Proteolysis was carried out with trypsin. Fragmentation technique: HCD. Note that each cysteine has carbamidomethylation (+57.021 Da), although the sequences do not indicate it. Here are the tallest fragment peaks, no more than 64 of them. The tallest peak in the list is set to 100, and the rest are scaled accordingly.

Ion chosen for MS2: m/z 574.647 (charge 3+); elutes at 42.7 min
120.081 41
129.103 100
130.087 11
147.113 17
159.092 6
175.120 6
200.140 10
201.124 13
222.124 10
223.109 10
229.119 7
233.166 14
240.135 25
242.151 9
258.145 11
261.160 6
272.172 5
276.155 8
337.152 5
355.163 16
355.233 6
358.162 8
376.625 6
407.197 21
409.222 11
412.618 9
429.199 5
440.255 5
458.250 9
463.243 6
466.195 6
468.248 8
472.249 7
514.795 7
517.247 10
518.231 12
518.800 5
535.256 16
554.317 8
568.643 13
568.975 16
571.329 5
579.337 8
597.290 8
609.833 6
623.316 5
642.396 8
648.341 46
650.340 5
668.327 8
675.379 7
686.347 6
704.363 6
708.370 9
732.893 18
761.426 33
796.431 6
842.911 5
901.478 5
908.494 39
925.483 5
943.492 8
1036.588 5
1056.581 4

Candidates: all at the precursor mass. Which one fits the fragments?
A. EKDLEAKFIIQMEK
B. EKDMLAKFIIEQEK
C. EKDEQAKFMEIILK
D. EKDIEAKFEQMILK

Option A.

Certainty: 0.99
Annotation:
immonium F: 120.081
y1-H2O: 129.103
y1-NH3: 130.087
y1: 147.113
internal AK: 200.140
internal DL-CO: 201.124
internal DL: 229.119
internal FI-CO: 233.166
b2-H2O: 240.135
internal IQ: 242.151
b2: 258.145
internal FI: 261.160
y2: 276.155
b3-H2O: 355.163
internal IIQ: 355.233
internal DLE: 358.162
y3: 407.197
internal DLEA: 429.199
b4-H2O: 468.248
b8-H2O²⁺: 472.249
y4-H2O: 517.247
y4-NH3: 518.231
y8²⁺: 518.800
y4: 535.256
y9²⁺: 554.317
parent-H2O³⁺: 568.643
parent-NH3³⁺: 568.975
b5-H2O: 597.290
y10-H2O²⁺: 609.833
y5: 648.341
b6-H2O: 668.327
y11²⁺: 675.379
y12²⁺: 732.893
y6: 761.426
y7: 908.494
b8-H2O: 943.492
y8: 1036.588
b9-H2O: 1056.581